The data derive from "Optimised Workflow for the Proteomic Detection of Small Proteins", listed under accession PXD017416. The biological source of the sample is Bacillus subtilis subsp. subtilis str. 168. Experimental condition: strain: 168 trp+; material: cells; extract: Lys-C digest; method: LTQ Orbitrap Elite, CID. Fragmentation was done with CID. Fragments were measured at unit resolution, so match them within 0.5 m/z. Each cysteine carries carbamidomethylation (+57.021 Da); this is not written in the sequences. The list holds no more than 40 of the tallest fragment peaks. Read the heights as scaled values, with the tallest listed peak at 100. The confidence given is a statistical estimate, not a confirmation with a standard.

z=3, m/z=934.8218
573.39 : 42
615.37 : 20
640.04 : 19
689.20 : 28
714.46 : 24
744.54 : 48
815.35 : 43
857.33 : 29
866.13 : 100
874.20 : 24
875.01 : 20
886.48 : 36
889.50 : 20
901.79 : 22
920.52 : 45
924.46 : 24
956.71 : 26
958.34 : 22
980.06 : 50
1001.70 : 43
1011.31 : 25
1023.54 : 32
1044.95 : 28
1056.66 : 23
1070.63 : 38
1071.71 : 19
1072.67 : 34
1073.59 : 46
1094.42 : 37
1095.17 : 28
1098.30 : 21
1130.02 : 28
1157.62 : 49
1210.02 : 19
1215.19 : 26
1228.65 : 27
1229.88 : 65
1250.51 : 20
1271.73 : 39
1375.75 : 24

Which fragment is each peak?
y(5) (573.39) | y(6) (744.54) | y(7) (815.35) | y(8) (886.48) | y(9) (1001.70) | y(10) (1072.67) | y(16)++ (874.20) | y(19)++ (1044.95) | y(20)++ (1094.42) | y(21)++ (1130.02) | b(6) (615.37) | b(10) (1056.66) | b(11) (1157.62) | b(12) (1228.65) | b(13) (1375.75) | b(16)++ (866.13) | b(17)++ (901.79) | b(23)++ (1215.19) | b(24)++ (1271.73) | b(7) or y(13)++ (714.46)

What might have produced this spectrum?
1. MLADLAVNDLTAFNQLADAAK[Carbamyl]AQLNK - 90%